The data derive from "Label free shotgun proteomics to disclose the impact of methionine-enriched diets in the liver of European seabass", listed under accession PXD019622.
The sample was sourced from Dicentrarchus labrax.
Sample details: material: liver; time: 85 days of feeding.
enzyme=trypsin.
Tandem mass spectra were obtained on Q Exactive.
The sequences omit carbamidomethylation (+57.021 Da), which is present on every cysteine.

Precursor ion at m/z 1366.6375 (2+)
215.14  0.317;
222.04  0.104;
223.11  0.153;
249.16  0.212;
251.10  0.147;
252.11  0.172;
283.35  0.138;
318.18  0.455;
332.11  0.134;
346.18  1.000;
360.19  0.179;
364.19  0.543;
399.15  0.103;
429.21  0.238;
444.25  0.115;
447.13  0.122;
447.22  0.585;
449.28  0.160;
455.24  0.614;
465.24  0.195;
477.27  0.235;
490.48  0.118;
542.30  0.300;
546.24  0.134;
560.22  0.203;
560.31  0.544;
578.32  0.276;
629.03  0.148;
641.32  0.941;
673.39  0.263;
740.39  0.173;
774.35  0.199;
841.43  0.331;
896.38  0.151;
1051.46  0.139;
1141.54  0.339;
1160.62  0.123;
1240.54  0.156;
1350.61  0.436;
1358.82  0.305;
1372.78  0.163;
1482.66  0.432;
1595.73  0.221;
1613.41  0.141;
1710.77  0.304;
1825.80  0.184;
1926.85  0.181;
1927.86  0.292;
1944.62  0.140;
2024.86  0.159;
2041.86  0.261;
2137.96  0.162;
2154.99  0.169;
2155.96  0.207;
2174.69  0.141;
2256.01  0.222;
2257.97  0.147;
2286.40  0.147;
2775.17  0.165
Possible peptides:
- LSYITLDTDDIDPEGNETVWHNGK (confidence 0.99)
Formula: C119H178N30O44 | Calculated mass: 2731.2613 Da | Share of listed intensity explained: 66% | Backbone bonds with an ion: 15 of 23 | Source protein: Dimethylglycine dehydrogenase, mitochondrial (dmgdh, A0A8C4DC00) | Protein positions: 777-800 | Precursor neutral mass: 2731.260 Da
Identified fragments: 215.14 -> int(IT); 223.11 -> int(SY-CO); 251.10 -> int(SY); 252.11 -> int(HN); 318.18 -> y3+; 332.11 -> int(DTD); 346.18 -> b3-H2O+; 364.19 -> b3+; 399.15 -> int(DPEG); 447.13 -> int(DTDD); 449.28 -> a4+; 455.24 -> y4+; 465.24 -> int(SYIT); 477.27 -> b4+; 560.31 -> b5-H2O+; 578.32 -> b5+; 641.32 -> y5+; 673.39 -> b6-H2O+; 740.39 -> y6+; 841.43 -> y7+; 1141.54 -> y10+; 1350.61 -> y12-NH3+; 1482.66 -> y13+; 1595.73 -> y14+; 1710.77 -> y15+; 1825.80 -> y16+; 1926.85 -> y17+; 1927.86 -> y17+ M+1; 2024.86 -> y18-NH3+; 2041.86 -> y18+; 2256.01 -> y20+